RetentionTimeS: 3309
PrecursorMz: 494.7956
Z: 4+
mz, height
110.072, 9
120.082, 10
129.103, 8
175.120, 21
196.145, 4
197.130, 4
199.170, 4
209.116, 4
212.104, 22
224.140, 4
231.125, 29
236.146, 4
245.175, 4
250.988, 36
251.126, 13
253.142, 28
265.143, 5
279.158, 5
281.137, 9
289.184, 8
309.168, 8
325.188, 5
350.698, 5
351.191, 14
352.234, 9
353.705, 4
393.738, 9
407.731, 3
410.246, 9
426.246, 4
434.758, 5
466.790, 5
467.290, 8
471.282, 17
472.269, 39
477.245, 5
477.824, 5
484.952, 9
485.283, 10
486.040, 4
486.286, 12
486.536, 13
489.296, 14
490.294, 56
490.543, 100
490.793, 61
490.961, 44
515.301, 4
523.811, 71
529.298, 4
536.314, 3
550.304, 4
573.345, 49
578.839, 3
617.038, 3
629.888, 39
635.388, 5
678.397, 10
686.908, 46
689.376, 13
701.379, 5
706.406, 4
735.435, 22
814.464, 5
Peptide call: QLKHPNLVNLIEVFRR
Assignment confidence: weak, 50%
Not ruled out: QLKHPNLVNLLEVFRR (weak, 50%)
Peak annotations for the leading candidate: 110.072 (imm(H)), 120.082 (imm(F)), 175.120 (y1), 212.104 (int. PN), 224.140 (b2-H2O), 289.184 (y4 2+), 325.188 (int. PNL), 350.698 (b6-H2O 2+), 351.191 (b6-NH3 2+), 352.234 (b3-H2O), 353.705 (y5 2+), 407.731 (b7-NH3 2+), 410.246 (y6 2+), 466.790 (y7 2+), 489.296 (b4-H2O), 490.294 (parent-H2O 4+), 490.543 (parent-NH3 4+), 490.793 (parent-NH3 4+ isotope), 515.301 (y8-NH3 2+), 523.811 (y8 2+), 536.314 (y13 3+), 573.345 (y9 2+), 629.888 (y10 2+), 678.397 (y11-NH3 2+), 686.908 (y11 2+), 689.376 (y5-NH3), 701.379 (b6-NH3), 706.406 (y5), 735.435 (y12 2+), 814.464 (b7-NH3)

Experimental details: Organism(s): Homo sapiens. Proteolysis: trypsin. Note that fragmentation was by HCD.